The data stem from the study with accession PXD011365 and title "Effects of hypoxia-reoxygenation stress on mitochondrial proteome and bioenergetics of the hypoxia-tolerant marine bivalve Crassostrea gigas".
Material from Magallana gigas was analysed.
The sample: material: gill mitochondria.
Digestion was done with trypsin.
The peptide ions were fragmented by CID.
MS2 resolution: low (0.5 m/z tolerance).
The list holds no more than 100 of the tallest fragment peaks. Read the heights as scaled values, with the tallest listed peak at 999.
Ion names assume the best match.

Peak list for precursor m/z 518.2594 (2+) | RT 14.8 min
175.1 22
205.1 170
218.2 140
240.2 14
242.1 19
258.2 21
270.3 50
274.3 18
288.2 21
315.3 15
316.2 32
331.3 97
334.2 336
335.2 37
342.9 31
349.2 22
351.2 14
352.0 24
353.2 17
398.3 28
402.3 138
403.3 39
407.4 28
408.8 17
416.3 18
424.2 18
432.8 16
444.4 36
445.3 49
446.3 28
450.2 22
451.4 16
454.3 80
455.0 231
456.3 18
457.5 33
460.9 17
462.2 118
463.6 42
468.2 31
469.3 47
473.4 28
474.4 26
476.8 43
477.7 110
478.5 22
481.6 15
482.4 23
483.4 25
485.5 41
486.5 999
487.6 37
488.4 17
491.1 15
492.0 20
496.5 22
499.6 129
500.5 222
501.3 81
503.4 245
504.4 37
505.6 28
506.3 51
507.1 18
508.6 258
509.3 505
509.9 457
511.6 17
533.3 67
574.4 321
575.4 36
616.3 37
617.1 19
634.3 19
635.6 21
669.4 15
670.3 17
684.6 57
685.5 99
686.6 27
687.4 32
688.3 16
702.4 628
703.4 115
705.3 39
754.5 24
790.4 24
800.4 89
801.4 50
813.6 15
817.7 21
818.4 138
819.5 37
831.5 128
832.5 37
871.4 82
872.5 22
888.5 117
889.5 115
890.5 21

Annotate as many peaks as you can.
218.2 = y2 +AK; 331.3 = y3 +L; 402.3 = y4 +A; 503.4 = y5 +T; 574.4 = y6 +A; 702.4 = y7 +Q; 831.5 = y8 +E; 888.5 = y9 +G; 205.1 = b2 +M(ox)G; 334.2 = b3 +E; 462.2 = b4 +Q; 533.3 = b5 +A; 705.3 = b7 +TA; 818.4 = b8 +L; 685.5 = y7-NH3; 316.2 = b3-H2O; 616.3 = b6-H2O; 687.4 = b7-H2O; 800.4 = b8-H2O; 871.4 = b9-H2O; 790.4 = a8; 509.3 = p-H2O++; 403.3 = y4 isotope; 504.4 = y5 isotope; 575.4 = y6 isotope; 617.1 = b6-H2O isotope; 686.6 = y7-NH3 isotope; 703.4 = y7 isotope; 819.5 = b8 isotope; 832.5 = y8 isotope

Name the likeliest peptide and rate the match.
1) M(ox)GEQATALAK (prob. 99%)

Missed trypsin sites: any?
No site was missed.